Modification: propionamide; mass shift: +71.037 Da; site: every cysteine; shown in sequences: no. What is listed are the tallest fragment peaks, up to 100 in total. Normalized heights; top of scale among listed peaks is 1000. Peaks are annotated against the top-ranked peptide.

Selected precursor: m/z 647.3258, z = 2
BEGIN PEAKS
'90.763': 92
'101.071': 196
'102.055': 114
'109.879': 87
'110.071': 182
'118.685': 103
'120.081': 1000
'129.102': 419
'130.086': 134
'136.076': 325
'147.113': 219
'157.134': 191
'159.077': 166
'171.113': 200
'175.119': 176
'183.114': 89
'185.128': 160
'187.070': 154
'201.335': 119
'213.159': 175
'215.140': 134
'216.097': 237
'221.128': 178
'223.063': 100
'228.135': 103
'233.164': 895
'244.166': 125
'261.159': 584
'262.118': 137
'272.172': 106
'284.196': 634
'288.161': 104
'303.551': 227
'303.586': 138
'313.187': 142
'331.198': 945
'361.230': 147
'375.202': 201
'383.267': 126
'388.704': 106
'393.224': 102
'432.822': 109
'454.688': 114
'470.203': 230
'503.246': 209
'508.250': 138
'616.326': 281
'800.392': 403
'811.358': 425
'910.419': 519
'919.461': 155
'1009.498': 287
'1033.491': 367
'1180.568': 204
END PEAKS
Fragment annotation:
- y1, 147.113
- y3, 331.198
- y5, 503.246
- y6, 616.326
- y8, 919.461
- y9, 1033.491
- y10, 1180.568
- b2, 261.159
- b3, 375.202
- y1-H2O, 129.102
- y1-NH3, 130.086
- y3-H2O, 313.187
- y7-H2O, 800.392
- y9-H2O++, 508.250
- a2, 233.164
- internal LG, 171.113
- internal NT, 216.097
- internal FN, 262.118
- F immonium, 120.081
Candidates:
- IFNTW[Oxidation]LGDPSK (prob. 75%)

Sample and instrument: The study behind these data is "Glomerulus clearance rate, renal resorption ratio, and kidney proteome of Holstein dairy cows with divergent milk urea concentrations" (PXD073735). The biological source of the sample is Bos taurus. Proteins were digested with trypsin. Acquisition was done on Q Exactive HF.